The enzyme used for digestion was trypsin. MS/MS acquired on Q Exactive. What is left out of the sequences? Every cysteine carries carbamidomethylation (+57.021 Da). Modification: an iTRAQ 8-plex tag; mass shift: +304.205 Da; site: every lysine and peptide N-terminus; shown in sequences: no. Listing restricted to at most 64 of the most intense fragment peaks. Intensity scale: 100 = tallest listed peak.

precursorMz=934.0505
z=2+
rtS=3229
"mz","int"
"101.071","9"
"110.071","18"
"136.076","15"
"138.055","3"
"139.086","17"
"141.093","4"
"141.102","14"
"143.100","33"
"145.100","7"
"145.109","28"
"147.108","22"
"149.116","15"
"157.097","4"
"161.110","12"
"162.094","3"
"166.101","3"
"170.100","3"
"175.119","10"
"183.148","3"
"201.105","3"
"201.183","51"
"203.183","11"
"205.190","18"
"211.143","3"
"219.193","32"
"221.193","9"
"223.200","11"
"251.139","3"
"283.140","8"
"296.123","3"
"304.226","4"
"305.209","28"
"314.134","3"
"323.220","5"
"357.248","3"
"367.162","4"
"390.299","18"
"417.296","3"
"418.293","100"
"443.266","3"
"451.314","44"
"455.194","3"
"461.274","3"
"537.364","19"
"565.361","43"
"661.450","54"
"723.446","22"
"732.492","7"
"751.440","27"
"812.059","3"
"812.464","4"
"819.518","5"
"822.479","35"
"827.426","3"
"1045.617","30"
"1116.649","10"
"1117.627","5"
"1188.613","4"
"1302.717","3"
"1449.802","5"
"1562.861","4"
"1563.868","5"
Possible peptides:
1) IFWAPESAPLK (confident, 99%)
Chemical formula: C76[13C]14H139N19[15N]2O21; Calculated monoisotopic mass: 1866.0865 Da; Cleavages seen: 8 of 10; Order taken from the database: P5-E6, P9-L10
Assigned peaks: {"internal PL-CO": 183.15, "internal PL": 211.14, "internal PES-H2O": 296.12, "cleaved tag": 305.21, "internal PES": 314.13, "a1": 390.30, "b1": 418.29, "y1": 451.31, "a2": 537.36, "b2": 565.36, "y3": 661.45, "a3": 723.45, "y4": 732.49, "b3": 751.44, "y5": 819.52, "b4": 822.48, "y7": 1045.62, "y8": 1116.65, "b8-H2O": 1188.61, "y9": 1302.72, "y10": 1449.80}